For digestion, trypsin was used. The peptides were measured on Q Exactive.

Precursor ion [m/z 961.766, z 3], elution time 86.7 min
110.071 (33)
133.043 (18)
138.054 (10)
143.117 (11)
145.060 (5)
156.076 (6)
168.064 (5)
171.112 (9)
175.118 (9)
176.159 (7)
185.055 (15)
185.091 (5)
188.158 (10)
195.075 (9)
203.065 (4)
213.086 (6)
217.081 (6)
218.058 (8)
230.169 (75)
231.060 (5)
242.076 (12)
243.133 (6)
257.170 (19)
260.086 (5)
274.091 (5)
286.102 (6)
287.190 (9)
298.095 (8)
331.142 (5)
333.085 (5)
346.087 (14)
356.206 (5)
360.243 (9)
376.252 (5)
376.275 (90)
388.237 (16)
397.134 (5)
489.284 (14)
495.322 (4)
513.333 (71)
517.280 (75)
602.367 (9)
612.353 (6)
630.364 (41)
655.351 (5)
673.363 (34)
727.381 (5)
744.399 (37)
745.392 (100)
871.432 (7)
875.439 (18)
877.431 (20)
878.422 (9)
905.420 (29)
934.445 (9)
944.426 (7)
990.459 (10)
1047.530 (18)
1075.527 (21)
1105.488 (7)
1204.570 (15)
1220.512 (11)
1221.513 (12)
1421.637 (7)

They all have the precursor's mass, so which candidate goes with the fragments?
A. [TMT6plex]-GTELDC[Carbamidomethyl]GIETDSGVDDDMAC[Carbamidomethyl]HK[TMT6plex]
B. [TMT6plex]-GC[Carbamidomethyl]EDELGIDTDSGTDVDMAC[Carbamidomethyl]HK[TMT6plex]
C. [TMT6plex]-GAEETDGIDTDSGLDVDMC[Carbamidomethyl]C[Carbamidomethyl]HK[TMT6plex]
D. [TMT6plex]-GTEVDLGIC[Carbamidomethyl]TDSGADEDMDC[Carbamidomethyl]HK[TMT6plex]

A, sequence [TMT6plex]-GTELDC[Carbamidomethyl]GIETDSGVDDDMAC[Carbamidomethyl]HK[TMT6plex]. b and y ions matched to peaks: 17 for A, 9 for B, 5 for C and 7 for D.

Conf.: confident, 99%
Fragment annotation: 110.071 imm H; 133.043 imm C(cam); 143.117 int(GI-CO); 145.060 int(SG); 171.112 int(GI); 185.055 int(DS-H2O); 203.065 int(DS); 217.081 int(TD); 218.058 int(C[Carbamidomethyl]G); 230.169 intact tag; 231.060 int(DD); 242.076 int(DSG-H2O); 243.133 int(EL); 257.170 y2++; 260.086 int(DSG); 287.190 b1; 298.095 int(C[Carbamidomethyl]H); 331.142 int(C[Carbamidomethyl]GI); 333.085 int(DC[Carbamidomethyl]G); 346.087 int(DDD); 360.243 a2; 376.275 y1; 388.237 b2; 489.284 a3; 495.322 y2-H2O; 513.333 y2; 517.280 b3; 602.367 a4; 612.353 b4-H2O; 630.364 b4; 655.351 y3-H2O; 673.363 y3; 727.381 b5-H2O; 744.399 y4; 745.392 b5; 875.439 y5; 877.431 a6; 905.420 b6; 944.426 b7-H2O; 990.459 y6; 1047.530 a8; 1075.527 b8; 1105.488 y7; 1204.570 b9; 1220.512 y8; 1221.513 y8 13C